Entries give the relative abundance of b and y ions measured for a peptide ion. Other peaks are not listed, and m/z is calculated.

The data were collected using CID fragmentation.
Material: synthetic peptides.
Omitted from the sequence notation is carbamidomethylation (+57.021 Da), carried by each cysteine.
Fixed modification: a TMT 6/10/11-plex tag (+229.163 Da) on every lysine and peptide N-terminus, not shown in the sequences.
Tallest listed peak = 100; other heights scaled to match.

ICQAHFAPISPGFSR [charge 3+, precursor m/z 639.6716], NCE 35
343.254 1 b_1
420.223 100 b_5++
430.735 4 y_8++
466.241 1 y_4
493.758 47 b_6++
503.285 2 b_2
529.276 59 b_7++
563.294 9 y_5
577.803 3 b_8++
608.317 7 y_11++
631.344 4 b_3
650.326 13 y_6
677.861 4 b_10++
702.381 34 b_4
754.898 3 b_12++
763.410 5 y_7
787.880 1 y_14++
828.432 1 b_13++
839.440 8 b_5
860.462 99 y_8
871.948 2 b_14++
931.500 33 y_9
986.508 2 b_6
1057.545 5 b_7
1078.568 14 y_10

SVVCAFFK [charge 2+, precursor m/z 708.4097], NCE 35
317.202 42 b_1
376.276 44 y_1
416.271 66 b_2
515.339 67 b_3
523.344 58 y_2
670.413 60 y_3
675.370 40 b_4
741.450 45 y_4
746.407 42 b_5
893.475 48 b_6
901.480 100 y_5
1000.549 77 y_6
1040.544 31 b_7
1099.617 29 y_7

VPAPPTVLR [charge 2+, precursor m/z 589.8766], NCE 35
175.119 1 y_1
329.239 38 b_1
341.716 2 y_6++
387.271 1 y_3
497.328 4 b_3
682.425 4 y_6
792.482 1 b_6
850.515 100 y_8
891.550 3 b_7
1004.634 3 b_8

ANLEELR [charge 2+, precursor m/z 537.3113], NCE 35
175.119 9 y_1
273.648 2 y_4++
288.203 71 y_2
301.207 3 b_1
415.250 6 b_2
417.246 13 y_3
546.288 1 y_4
657.377 33 b_4
659.372 3 y_5
773.415 6 y_6
786.419 100 b_5
899.504 14 b_6

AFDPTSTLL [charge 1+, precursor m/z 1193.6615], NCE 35
448.276 6 b_2
563.303 100 b_3
631.366 3 y_6
660.355 1 b_4
761.403 6 b_5
848.435 7 b_6
949.483 19 b_7
1062.567 30 b_8

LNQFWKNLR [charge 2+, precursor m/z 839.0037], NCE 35
288.203 4 y_2
343.254 27 b_1
402.246 12 y_3
457.297 26 b_2
473.295 5 y_5++
546.829 5 y_6++
585.356 40 b_3
610.859 8 y_7++
638.384 13 b_6++
667.880 27 y_8++
695.406 47 b_7++
732.424 36 b_4
751.948 100 b_8++
759.504 37 y_4
918.503 21 b_5
945.583 45 y_5
1092.652 52 y_6
1220.710 27 y_7
1275.761 20 b_6
1334.753 88 y_8
1389.804 17 b_7
1502.888 57 b_8

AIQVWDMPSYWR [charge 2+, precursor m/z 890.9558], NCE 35
301.207 7 b_1
414.291 10 b_2
524.262 1 y_3
542.350 22 b_3
611.294 2 y_4
641.418 15 b_4
684.314 2 y_10++
708.346 11 y_5
827.498 6 b_5
839.387 100 y_6
942.525 81 b_6
954.414 7 y_7
1073.565 13 b_7
1140.493 16 y_8
1239.562 10 y_9
1257.650 2 b_9
1367.620 9 y_10
1420.713 2 b_10
1480.704 7 y_11
1606.793 2 b_11

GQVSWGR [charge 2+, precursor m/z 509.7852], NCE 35
175.119 23 y_1
232.140 6 y_2
287.192 17 b_1
366.693 2 y_6++
415.250 58 b_2
418.220 15 y_3
505.252 7 y_4
514.319 29 b_3
601.351 100 b_4
604.320 23 y_5
732.379 12 y_6
787.430 47 b_5
844.451 55 b_6

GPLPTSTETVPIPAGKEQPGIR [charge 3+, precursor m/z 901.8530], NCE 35
287.192 3 b_1
384.244 1 b_2
442.277 16 y_4
497.328 59 b_3
570.336 14 y_5
641.377 100 y_10++
695.429 16 b_5
697.919 5 y_11++
699.378 4 y_6
746.446 81 y_12++
782.461 16 b_6
846.504 19 y_14++
883.509 10 b_7
961.549 2 y_16++
1003.090 3 b_16++
1005.065 6 y_17++
1012.551 15 b_8
1055.589 3 y_18++
1056.636 1 y_7
1067.612 31 b_17++
1104.115 26 y_19++
1113.599 24 b_9
1131.641 26 b_18++
1160.657 2 y_20++
1184.695 14 y_9
1209.184 14 y_21++
1212.667 45 b_10
1265.220 18 b_21++
1281.748 65 y_10
1394.832 9 y_11
1422.804 21 b_12
1491.885 76 y_12
1590.894 4 b_14
1692.001 2 y_14

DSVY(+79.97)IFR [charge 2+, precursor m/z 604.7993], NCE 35
175.119 12 y_1
322.187 12 y_2
345.197 80 b_1
432.229 14 b_2
432.704 3 y_6++
435.271 10 y_3
531.298 22 b_3
678.301 13 y_4
774.327 44 b_4
777.370 17 y_5
864.402 100 y_6
887.411 58 b_5
1034.480 67 b_6

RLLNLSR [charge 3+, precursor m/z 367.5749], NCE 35
131.579 8 y_2++
175.119 32 y_1
188.121 3 y_3++
193.639 35 b_1++
245.143 14 y_4++
250.181 11 b_2++
262.151 43 y_2
306.723 11 b_3++
358.227 46 y_6++
375.235 54 y_3
386.271 5 b_1
420.287 41 b_5++
463.803 100 b_6++
489.278 86 y_4
602.362 14 y_5
612.439 3 b_3
715.446 8 y_6
726.482 3 b_4

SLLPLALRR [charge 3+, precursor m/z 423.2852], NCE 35
175.119 32 y_1
222.656 2 y_3++
258.174 6 y_4++
314.716 4 y_5++
317.202 8 b_1
331.220 3 y_2
363.243 40 y_6++
430.286 36 b_2
444.304 7 y_3
476.327 6 y_8++
515.341 21 y_4
543.370 100 b_3
547.368 94 b_8++
628.425 5 y_5
725.478 8 y_6
753.507 6 b_5
824.544 5 b_6
937.628 4 b_7

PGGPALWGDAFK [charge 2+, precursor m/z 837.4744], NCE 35
376.276 18 y_1
384.244 9 b_2
441.266 14 b_3
523.344 11 y_2
538.319 2 b_4
594.381 100 y_3
609.356 24 b_5
709.408 7 y_4
722.440 39 b_6
766.430 32 y_5
908.519 20 b_7
952.509 36 y_6
965.541 6 b_8
1065.593 13 y_7
1080.568 95 b_9
1136.630 3 y_8
1151.605 8 b_10
1233.683 17 y_9
1290.704 8 y_10
1298.673 11 b_11
1347.726 5 y_11